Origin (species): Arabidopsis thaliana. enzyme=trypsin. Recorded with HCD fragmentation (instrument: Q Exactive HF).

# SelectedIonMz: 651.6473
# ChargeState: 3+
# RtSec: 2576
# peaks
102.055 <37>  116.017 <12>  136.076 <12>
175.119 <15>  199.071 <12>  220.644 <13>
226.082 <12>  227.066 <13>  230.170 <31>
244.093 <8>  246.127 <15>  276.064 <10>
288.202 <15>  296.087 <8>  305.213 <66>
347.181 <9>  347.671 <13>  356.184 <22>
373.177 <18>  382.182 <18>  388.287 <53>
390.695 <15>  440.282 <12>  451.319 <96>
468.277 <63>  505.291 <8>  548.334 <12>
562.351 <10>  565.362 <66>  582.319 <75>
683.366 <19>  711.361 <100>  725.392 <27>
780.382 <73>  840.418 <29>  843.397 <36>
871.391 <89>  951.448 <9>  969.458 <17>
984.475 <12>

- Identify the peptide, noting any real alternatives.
  [+304.2071]-YNEC[+57.0215]IEDC[+57.0215]NK[+304.2071]
Certainty: very high

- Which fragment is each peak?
  451.319 [y_1], 565.362 [y_2], 725.392 [y_3], 840.418 [y_4], 969.458 [y_5], 468.277 [b_1], 582.319 [b_2], 711.361 [b_3], 871.391 [b_4], 984.475 [b_5], 548.334 [y_2-NH3], 951.448 [y_5-H2O], 440.282 [a_1], 683.366 [a_3], 843.397 [a_4], 226.082 [internal-NE-H2O], 244.093 [internal-NE], 276.064 [internal-DC[+57.0215]], 102.055 [immonium E], 136.076 [immonium Y], 305.213 [tag ion]